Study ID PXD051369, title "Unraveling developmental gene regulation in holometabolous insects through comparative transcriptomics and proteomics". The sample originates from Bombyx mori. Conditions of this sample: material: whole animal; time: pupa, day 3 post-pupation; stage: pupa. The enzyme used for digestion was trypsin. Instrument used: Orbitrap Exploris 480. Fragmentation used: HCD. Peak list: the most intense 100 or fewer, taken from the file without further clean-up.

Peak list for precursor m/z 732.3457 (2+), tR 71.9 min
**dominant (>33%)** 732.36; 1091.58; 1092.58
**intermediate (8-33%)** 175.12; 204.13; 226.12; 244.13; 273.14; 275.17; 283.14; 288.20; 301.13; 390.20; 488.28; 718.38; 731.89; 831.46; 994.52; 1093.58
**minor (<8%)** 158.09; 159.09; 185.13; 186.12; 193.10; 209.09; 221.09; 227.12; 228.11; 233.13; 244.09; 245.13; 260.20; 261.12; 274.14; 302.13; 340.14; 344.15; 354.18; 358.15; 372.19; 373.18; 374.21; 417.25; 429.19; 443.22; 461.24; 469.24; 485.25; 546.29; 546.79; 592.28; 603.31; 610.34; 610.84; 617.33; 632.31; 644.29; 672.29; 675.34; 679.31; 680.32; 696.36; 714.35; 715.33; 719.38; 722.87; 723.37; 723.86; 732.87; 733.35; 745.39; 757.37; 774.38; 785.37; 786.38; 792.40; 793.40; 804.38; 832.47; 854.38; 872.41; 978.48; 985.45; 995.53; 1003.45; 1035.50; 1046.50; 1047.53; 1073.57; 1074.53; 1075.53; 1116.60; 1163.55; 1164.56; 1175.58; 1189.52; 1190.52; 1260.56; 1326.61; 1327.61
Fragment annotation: 204.13 y2 +GK, 275.17 y3 +A, 390.20 y4 +N(deam), 461.24 y5 +A, 592.28 y6 +M, 679.31 y7 +S, 792.40 y8 +L, 978.48 y9 +W, 1035.50 y10 +G, 1163.55 y12 +GA, 1326.61 y13 +Y, 301.13 b2 +HY, 358.15 b3 +G, 429.19 b4 +A, 672.29 b6 +GW, 785.37 b7 +L, 872.41 b8 +S, 1003.45 b9 +M, 1189.52 b11 +AN(deam), 1260.56 b12 +A, 186.12 y2-18, 372.19 y4-18, 774.38 y8-18, 340.14 b3-18, 985.45 b9-18, 273.14 a2, 644.29 a6, 244.09 N(deam)AG internal, 159.09 imm(W), 274.14 a2 M+1, 302.13 b2 M+1, 680.32 y7 M+1, 786.38 b7 M+1, 793.40 y8 M+1, 1164.56 y12 M+1, 1190.52 b11 M+1, 1327.61 y13 M+1
Assignment: HYGAGWLSMAN(deam)AGK
Posterior probability: 0.90
Mods: deamidation on N11
Mass error: +7.2 ppm